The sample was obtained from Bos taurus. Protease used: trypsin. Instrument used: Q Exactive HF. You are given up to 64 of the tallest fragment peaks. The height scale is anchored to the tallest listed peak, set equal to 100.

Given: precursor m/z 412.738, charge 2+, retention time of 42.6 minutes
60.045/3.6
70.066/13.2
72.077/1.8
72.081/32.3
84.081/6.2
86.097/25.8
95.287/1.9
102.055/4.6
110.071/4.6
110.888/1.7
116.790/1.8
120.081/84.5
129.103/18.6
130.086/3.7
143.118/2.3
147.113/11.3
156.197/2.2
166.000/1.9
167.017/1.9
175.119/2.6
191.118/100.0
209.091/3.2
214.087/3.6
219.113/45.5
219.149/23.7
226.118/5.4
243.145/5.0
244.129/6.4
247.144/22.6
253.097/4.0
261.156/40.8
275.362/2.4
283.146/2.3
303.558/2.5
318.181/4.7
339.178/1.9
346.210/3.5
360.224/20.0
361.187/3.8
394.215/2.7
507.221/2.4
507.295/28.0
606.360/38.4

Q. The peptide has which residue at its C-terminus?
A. Lysine, i.e. K.

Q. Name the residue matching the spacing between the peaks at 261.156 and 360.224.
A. A residue mass of 99.068, that of valine (V), matches the observed gap of 99.068.

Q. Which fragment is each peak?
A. 72.08 [imm V], 84.08 [imm K-NH3], 120.08 [imm F], 129.10 [y1-H2O], 130.09 [y1-NH3], 147.11 [y1], 191.12 [a2], 219.11 [b2], 219.15 [internal FV-CO], 243.15 [y2-H2O], 244.13 [y2-NH3], 247.14 [internal FV], 261.16 [y2], 318.18 [b3], 346.21 [internal VFV], 360.22 [y3], 361.19 [internal FVN], 394.22 [internal FVF], 507.30 [y4], 606.36 [y5]

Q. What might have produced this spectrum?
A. AFVFVNK [0.99]

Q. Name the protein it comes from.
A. Spartin (SPART, A0JNJ3), residues 23 to 29.